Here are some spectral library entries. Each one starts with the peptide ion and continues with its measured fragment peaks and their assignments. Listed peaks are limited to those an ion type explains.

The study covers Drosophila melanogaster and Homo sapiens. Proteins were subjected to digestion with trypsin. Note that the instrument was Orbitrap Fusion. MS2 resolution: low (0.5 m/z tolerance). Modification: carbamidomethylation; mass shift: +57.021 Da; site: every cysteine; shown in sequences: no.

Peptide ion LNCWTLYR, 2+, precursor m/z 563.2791
136.2, 6 Imm-Y
159.1, 17 Imm-W
175.2, 27 y1
200.2, 11 a2
211.2, 24 b2-NH3
228.2, 44 b2
321.3, 8 y2-NH3
338.2, 27 y2
360.3, 4 a3
371.2, 7 b3-NH3
388.2, 19 b3
440.8, 11 y6-H2O++
449.9, 16 y6++
451.3, 33 y3
452.3, 7 y3 isotope
552.3, 98 y4
553.3, 23 y4 isotope
720.4, 4 y5-H2O
721.3, 5 y5-NH3
738.3, 83 y5
739.3, 30 y5 isotope
898.4, 100 y6
899.3, 47 y6 isotope
1012.4, 33 y7
1013.4, 17 y7 isotope
Reliability: 99%